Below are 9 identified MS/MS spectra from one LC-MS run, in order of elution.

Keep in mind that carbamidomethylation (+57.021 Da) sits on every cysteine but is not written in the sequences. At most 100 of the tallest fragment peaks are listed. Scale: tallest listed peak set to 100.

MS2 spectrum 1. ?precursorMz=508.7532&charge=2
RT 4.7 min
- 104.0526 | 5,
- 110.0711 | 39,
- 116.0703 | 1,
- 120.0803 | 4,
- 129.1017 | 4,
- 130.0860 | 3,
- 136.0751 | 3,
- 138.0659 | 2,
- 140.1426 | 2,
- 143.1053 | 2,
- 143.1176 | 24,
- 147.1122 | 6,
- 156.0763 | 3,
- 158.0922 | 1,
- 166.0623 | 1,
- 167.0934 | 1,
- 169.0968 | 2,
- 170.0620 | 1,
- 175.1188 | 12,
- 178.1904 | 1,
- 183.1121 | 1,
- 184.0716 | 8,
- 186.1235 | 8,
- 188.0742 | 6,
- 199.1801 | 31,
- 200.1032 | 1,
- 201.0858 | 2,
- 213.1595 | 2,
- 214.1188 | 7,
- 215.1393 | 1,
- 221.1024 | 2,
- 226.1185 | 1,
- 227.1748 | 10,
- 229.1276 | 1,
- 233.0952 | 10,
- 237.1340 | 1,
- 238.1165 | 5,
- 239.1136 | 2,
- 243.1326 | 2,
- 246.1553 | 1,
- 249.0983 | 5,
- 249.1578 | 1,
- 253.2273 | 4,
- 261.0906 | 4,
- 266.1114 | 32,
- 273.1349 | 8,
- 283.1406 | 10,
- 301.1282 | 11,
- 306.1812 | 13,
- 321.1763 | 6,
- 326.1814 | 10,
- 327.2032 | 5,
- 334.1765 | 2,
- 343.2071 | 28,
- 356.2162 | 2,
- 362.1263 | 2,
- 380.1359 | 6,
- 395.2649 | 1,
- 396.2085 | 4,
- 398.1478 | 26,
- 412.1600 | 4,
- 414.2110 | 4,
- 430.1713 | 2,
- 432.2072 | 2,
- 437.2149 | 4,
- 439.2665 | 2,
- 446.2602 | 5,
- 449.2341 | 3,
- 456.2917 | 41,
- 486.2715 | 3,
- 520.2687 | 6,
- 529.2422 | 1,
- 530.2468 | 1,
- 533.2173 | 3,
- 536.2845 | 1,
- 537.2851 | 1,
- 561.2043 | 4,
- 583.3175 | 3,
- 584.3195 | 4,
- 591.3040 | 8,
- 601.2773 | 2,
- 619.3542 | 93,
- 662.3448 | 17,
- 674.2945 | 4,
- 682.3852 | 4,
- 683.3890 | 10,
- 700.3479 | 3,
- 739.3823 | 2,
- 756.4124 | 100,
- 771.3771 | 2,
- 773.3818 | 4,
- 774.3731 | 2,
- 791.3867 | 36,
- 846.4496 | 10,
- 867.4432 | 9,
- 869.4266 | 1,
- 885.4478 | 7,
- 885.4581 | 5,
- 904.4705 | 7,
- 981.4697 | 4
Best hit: MEHYLPAR
Match probability: 0.99
Mods: none
Bond coverage: 7 of 7
Marked peaks: {"104.0526": "immonium M", "110.0711": "immonium H", "136.0751": "immonium Y", "158.0922": "y1-NH3", "169.0968": "internal-PA", "175.1188": "y1", "229.1276": "y2-NH3", "233.0952": "a2", "246.1553": "y2", "261.0906": "b2", "273.1349": "internal-HY-CO", "301.1282": "internal-HY", "326.1814": "y3-NH3", "343.2071": "y3", "380.1359": "b3-H2O", "398.1478": "b3", "412.1600": "internal-EHY-H2O", "414.2110": "internal-HYL", "430.1713": "internal-EHY", "439.2665": "y4-NH3", "456.2917": "y4", "619.3542": "y5", "674.2945": "b5", "739.3823": "y6-NH3", "756.4124": "y6", "867.4432": "y7-H2O", "885.4581": "y7"}

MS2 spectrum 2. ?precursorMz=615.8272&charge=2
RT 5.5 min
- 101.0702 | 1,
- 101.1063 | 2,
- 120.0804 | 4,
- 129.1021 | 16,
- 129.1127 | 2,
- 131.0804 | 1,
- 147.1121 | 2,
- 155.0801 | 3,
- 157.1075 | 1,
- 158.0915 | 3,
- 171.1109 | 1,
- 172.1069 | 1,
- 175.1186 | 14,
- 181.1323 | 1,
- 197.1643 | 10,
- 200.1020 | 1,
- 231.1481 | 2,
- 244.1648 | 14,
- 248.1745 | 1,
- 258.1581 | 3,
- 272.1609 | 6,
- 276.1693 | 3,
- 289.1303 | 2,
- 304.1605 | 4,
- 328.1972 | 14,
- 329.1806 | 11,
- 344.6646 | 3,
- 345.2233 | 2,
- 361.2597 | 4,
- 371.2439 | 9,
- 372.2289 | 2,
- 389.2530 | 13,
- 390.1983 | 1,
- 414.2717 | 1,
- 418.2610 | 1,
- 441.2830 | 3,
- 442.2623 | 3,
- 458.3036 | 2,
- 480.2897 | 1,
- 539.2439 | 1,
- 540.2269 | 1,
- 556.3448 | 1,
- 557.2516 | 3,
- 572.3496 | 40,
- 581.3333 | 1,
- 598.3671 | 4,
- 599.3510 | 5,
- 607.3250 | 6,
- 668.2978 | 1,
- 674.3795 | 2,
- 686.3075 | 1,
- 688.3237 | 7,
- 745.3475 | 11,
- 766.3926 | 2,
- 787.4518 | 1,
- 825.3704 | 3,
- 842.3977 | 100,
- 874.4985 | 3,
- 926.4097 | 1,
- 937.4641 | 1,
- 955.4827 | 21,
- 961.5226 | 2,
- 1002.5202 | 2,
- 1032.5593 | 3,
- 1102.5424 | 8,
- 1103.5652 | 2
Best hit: KFLPGPGTEER
Match probability: 0.99
Mods: none
Bond coverage: 7 of 10
Marked peaks: {"101.1063": "a1", "120.0804": "immonium F", "129.1127": "immonium R", "155.0801": "internal-PG", "157.1075": "y1-H2O", "158.0915": "y1-NH3", "175.1186": "y1", "248.1745": "a2", "258.1581": "b2-H2O", "276.1693": "b2", "304.1605": "y2", "344.6646": "y6²⁺", "361.2597": "a3", "371.2439": "b3-H2O", "372.2289": "b3-NH3", "389.2530": "b3", "539.2439": "internal-PGPGTE", "688.3237": "y6", "745.3475": "y7", "825.3704": "y8-NH3", "842.3977": "y8", "937.4641": "y9-H2O", "955.4827": "y9", "1102.5424": "y10"}

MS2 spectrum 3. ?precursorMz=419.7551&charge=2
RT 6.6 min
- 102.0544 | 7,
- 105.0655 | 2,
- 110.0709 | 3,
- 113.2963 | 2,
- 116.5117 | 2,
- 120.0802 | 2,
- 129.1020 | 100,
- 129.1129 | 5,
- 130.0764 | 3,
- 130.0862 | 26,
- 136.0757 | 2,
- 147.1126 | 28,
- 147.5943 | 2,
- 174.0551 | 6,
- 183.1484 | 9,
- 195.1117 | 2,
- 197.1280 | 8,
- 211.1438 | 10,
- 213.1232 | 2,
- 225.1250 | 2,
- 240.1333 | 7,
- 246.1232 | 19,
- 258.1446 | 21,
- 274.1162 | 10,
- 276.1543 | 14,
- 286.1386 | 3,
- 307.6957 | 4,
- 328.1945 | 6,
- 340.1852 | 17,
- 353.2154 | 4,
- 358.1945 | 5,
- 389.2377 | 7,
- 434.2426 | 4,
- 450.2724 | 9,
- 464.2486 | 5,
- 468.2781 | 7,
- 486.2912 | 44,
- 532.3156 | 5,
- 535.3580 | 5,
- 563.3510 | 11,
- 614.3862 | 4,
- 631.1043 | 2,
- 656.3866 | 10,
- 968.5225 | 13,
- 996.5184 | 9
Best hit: [Gln->pyro-Glu]-QLKPLEK
Match probability: 0.99
Mods: cyclisation to pyroglutamate on the N-terminus
Bond coverage: 5 of 6
Marked peaks: {"102.0544": "immonium E", "129.1020": "y1-H2O", "130.0862": "y1-NH3", "147.1126": "y1", "183.1484": "internal-PL-CO", "197.1280": "a2", "211.1438": "internal-PL", "225.1250": "b2", "258.1446": "y2-H2O", "276.1543": "y2", "307.6957": "y5²⁺", "340.1852": "internal-PLE", "353.2154": "b3", "389.2377": "y3", "450.2724": "b4", "468.2781": "y4-H2O", "486.2912": "y4", "535.3580": "a5", "563.3510": "b5", "614.3862": "y5"}

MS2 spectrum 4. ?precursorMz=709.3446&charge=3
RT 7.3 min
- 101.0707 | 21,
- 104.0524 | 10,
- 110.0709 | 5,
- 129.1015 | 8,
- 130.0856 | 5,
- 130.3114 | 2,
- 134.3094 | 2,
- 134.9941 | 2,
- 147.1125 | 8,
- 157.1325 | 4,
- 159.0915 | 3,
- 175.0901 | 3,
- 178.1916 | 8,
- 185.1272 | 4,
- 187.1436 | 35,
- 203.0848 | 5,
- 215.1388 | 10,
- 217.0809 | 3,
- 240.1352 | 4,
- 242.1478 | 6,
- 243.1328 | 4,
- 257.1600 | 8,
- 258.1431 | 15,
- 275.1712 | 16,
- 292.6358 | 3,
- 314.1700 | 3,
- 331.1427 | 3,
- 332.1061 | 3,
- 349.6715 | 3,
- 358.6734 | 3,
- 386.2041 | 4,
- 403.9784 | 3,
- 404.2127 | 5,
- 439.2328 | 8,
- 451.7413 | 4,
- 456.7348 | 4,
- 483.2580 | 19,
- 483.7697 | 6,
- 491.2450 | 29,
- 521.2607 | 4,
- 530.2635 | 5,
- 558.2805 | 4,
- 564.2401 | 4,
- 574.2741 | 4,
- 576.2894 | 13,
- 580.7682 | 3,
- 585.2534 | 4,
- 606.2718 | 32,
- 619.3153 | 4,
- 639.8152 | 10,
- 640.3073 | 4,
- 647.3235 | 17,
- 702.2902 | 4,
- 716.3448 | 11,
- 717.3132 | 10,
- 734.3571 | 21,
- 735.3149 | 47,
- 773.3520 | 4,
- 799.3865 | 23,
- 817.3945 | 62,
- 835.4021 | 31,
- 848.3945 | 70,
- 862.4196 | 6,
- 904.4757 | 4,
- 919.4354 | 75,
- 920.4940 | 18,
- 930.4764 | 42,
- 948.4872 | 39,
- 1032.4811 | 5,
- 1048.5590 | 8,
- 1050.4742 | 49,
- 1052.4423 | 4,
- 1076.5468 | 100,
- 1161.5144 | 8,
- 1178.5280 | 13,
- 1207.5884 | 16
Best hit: TLSHHASTLQMALEDSEQK
Match probability: 0.99
Mods: none
Bond coverage: 16 of 18
Marked peaks: {"101.0707": "immonium Q", "104.0524": "immonium M", "110.0709": "immonium H", "129.1015": "y1-H2O", "130.0856": "y1-NH3", "147.1125": "y1", "157.1325": "internal-AL-CO", "175.0901": "internal-MA-CO", "185.1272": "internal-AL", "187.1436": "a2", "203.0848": "internal-MA", "215.1388": "b2", "217.0809": "internal-SE", "242.1478": "internal-LQ", "243.1328": "internal-LE", "257.1600": "y2-H2O", "258.1431": "y2-NH3", "275.1712": "y2", "314.1700": "internal-ALE", "331.1427": "internal-QMA", "332.1061": "internal-EDS", "358.6734": "b7-H2O²⁺", "386.2041": "y3-H2O", "404.2127": "y3", "439.2328": "b4", "491.2450": "y4", "530.2635": "b10-NH3²⁺", "558.2805": "b5-H2O", "576.2894": "b5", "580.7682": "y10-H2O²⁺", "606.2718": "y5", "639.8152": "b12²⁺", "647.3235": "b6", "716.3448": "b7-H2O", "734.3571": "b7", "735.3149": "y6", "817.3945": "b8-H2O", "835.4021": "b8", "848.3945": "y7", "919.4354": "y8", "920.4940": "a9", "930.4764": "b9-H2O", "948.4872": "b9", "1050.4742": "y9", "1076.5468": "b10", "1161.5144": "y10-NH3", "1178.5280": "y10", "1207.5884": "b11"}

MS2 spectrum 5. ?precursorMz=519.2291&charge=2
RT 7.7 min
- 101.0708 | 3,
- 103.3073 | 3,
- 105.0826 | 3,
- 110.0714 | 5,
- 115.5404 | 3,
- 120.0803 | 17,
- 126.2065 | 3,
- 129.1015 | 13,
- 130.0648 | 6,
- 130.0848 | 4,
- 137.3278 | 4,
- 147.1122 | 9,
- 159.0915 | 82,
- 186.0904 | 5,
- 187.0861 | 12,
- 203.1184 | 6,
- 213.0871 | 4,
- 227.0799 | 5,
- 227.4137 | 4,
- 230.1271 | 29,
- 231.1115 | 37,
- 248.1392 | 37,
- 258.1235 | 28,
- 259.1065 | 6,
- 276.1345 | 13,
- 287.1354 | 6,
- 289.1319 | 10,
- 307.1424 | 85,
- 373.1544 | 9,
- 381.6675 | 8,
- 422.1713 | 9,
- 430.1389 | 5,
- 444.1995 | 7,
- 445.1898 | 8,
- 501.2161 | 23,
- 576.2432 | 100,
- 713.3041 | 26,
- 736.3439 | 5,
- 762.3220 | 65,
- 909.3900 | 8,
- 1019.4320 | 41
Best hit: QFWGPDCK
Match probability: 0.99
Mods: only the fixed ones
Bond coverage: 6 of 7
Marked peaks: {"101.0708": "a1", "120.0803": "immonium F", "129.1015": "y1-H2O", "130.0848": "y1-NH3", "147.1122": "y1", "159.0915": "immonium W", "213.0871": "internal-PD", "248.1392": "a2", "258.1235": "b2-H2O", "259.1065": "b2-NH3", "276.1345": "b2", "289.1319": "y2-H2O", "307.1424": "y2", "373.1544": "y6-NH3²⁺", "381.6675": "y6²⁺", "422.1713": "y3", "430.1389": "internal-GPDC", "444.1995": "b3-H2O", "445.1898": "b3-NH3", "576.2432": "y5", "713.3041": "b6-H2O", "762.3220": "y6", "909.3900": "y7"}

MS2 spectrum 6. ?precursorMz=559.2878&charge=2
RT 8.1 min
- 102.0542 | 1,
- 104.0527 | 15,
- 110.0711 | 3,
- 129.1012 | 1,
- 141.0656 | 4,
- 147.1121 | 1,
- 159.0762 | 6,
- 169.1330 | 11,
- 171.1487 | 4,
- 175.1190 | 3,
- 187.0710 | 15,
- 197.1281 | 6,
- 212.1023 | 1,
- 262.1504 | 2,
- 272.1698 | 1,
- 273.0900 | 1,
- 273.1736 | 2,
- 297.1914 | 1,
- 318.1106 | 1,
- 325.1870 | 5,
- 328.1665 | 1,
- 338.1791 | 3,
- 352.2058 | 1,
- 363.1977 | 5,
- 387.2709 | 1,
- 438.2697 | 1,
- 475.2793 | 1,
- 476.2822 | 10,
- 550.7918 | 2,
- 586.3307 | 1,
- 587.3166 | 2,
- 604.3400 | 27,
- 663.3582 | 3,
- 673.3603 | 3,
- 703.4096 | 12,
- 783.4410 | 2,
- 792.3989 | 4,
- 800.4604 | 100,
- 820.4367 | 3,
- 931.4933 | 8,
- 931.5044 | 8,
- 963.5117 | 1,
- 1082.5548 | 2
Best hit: GEMPVQLTSR
Match probability: 0.99
Mods: none
Bond coverage: 8 of 9
Marked peaks: {"102.0542": "immonium E", "104.0527": "immonium M", "159.0762": "a2", "169.1330": "internal-PV-CO", "175.1190": "y1", "187.0710": "b2", "197.1281": "internal-PV", "262.1504": "y2", "318.1106": "b3", "325.1870": "internal-PVQ", "328.1665": "internal-MPV", "352.2058": "y6²⁺", "363.1977": "y3", "438.2697": "internal-PVQL", "476.2822": "y4", "586.3307": "y5-H2O", "587.3166": "y5-NH3", "604.3400": "y5", "703.4096": "y6", "783.4410": "y7-NH3", "800.4604": "y7", "931.5044": "y8"}

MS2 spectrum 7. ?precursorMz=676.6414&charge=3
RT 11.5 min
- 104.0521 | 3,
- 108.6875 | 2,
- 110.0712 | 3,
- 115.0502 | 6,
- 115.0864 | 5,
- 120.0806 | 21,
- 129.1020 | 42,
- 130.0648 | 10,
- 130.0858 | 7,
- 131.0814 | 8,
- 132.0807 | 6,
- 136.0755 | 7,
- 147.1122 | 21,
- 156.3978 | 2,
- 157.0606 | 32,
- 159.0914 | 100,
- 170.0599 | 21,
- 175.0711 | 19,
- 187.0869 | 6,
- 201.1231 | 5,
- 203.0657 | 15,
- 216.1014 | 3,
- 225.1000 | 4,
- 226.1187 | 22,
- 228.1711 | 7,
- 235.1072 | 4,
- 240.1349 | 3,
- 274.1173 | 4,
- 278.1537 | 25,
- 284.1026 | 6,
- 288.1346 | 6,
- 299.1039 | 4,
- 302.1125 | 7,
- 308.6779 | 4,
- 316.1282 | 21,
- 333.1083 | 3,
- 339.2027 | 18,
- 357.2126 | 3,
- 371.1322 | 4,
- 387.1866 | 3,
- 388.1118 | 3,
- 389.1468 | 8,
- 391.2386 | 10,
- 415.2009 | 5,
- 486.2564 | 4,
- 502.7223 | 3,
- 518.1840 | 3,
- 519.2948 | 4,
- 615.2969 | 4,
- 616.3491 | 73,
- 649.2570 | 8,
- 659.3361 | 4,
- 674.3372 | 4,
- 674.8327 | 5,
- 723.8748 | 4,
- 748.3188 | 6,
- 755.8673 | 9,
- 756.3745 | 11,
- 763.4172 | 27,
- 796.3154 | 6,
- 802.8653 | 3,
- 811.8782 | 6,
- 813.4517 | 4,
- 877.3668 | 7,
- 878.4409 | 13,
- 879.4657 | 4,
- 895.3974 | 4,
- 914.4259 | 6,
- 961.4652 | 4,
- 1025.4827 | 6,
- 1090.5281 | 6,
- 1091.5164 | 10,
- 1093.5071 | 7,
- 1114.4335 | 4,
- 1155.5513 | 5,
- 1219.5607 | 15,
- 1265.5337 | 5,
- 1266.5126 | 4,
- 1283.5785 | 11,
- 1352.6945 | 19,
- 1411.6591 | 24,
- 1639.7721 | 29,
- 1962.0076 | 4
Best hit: SDWEVKEEM[Oxidation]DFPQLMK
Match probability: 0.99
Mods: oxidation on M9
Bond coverage: 13 of 15
Marked peaks: {"104.0521": "immonium M", "120.0806": "immonium F", "129.1020": "y1-H2O", "130.0858": "y1-NH3", "147.1122": "y1", "159.0914": "immonium W", "175.0711": "a2", "203.0657": "b2", "226.1187": "internal-PQ", "228.1711": "internal-VK", "274.1173": "internal-DW-CO", "278.1537": "y2", "288.1346": "internal-WE-CO", "302.1125": "internal-DW", "308.6779": "y5²⁺", "316.1282": "internal-WE", "339.2027": "internal-PQL", "357.2126": "internal-EVK", "371.1322": "b3-H2O", "387.1866": "internal-KEE", "389.1468": "b3", "391.2386": "y3", "415.2009": "internal-WEV", "486.2564": "internal-EVKE", "518.1840": "b4", "519.2948": "y4", "616.3491": "y5", "755.8673": "y12²⁺", "756.3745": "y12²⁺ 13C", "763.4172": "y6", "811.8782": "y13-NH3²⁺", "878.4409": "y7", "1025.4827": "y8", "1090.5281": "y9-CH4SO", "1219.5607": "y10-CH4SO", "1283.5785": "y10", "1411.6591": "y11", "1639.7721": "y13"}

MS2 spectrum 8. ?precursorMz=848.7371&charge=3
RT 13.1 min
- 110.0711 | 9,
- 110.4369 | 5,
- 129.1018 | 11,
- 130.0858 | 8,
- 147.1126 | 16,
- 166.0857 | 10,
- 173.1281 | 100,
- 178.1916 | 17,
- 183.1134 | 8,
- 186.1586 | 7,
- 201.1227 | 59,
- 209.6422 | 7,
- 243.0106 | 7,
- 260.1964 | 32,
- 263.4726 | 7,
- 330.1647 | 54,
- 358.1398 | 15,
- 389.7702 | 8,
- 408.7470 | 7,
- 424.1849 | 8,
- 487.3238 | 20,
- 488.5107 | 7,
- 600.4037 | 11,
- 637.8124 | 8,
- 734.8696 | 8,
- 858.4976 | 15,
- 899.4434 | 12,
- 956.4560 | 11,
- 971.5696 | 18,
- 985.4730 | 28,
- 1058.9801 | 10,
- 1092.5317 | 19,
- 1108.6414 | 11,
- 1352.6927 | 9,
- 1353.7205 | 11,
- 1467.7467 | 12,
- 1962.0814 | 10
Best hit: SIEVM[Oxidation]GDGCLNDEHLEELGGILK
Match probability: 0.99
Mods: oxidation on M5
Bond coverage: 11 of 22
Marked peaks: {"110.0711": "immonium H", "129.1018": "y1-H2O", "130.0858": "y1-NH3", "147.1126": "y1", "173.1281": "a2", "183.1134": "b2-H2O", "201.1227": "b2", "260.1964": "y2", "330.1647": "b3", "487.3238": "y5", "600.4037": "y6", "858.4976": "y8", "956.4560": "y17²⁺", "971.5696": "y9", "1108.6414": "y10", "1352.6927": "y12"}

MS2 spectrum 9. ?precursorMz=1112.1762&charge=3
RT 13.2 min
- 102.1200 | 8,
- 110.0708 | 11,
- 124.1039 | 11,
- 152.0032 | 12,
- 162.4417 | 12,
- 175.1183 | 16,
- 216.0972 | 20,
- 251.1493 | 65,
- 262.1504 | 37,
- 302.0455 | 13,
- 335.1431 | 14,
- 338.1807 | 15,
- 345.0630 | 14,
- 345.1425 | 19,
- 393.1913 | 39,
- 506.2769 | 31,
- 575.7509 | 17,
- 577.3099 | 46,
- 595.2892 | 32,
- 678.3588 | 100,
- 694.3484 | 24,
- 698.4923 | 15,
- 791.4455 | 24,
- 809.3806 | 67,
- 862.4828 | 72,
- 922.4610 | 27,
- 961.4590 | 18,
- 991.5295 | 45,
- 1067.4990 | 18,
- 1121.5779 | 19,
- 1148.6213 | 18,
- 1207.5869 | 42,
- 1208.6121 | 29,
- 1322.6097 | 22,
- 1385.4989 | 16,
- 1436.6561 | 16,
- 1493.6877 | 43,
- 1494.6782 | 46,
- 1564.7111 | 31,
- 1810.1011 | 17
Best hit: LH[Oxidation]SQEVDLGSAQGDGLM[Oxidation]AGNDSEEALTALMSR
Match probability: 0.90
Mods: oxidation on H2 and oxidation on M17
Bond coverage: 14 of 31
Marked peaks: {"110.0708": "immonium H", "175.1183": "y1", "216.0972": "internal-SQ", "262.1504": "y2", "345.1425": "internal-SQE", "393.1913": "y3", "506.2769": "y4", "577.3099": "y5", "595.2892": "y11-H2O²⁺", "678.3588": "y6", "791.4455": "y7", "862.4828": "y8", "991.5295": "y9", "1207.5869": "y11", "1322.6097": "y12", "1436.6561": "y13", "1493.6877": "y14", "1494.6782": "y14 13C", "1564.7111": "y15"}

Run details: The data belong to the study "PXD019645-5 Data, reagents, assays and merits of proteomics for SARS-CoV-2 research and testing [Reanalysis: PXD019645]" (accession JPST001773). Digestion: trypsin. Data acquired on Orbitrap Fusion Lumos.